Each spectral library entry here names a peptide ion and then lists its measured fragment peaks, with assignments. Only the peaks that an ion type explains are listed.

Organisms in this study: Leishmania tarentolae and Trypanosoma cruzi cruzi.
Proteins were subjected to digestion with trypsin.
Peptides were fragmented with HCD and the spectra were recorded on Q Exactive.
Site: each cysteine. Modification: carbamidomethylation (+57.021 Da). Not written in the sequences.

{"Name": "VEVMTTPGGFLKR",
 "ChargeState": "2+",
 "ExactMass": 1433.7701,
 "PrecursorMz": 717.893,
 "m_z": [102.055, 104.053, 175.119, 201.123, 203.121, 229.118, 231.116, 233.094, 314.153, 328.187, 332.163, 360.157, 459.227, 461.206, 677.408, 757.436, 774.462, 875.509, 976.556, 1107.596, 1206.667],
 "intensity": [3, 5, 17, 32, 9, 100, 6, 3, 5, 51, 4, 4, 4, 3, 4, 3, 84, 26, 45, 30, 13],
 "label": ["immonium E", "immonium M", "y1", "a2", "internal-VM-CO", "b2", "internal-VM", "internal-MT", "internal-VMT-H2O", "b3", "internal-VMT", "internal-EVM", "b4", "internal-EVMT", "y6", "y7-NH3", "y7", "y8", "y9", "y10", "y11"]}
Assignment confidence: very strong, 99%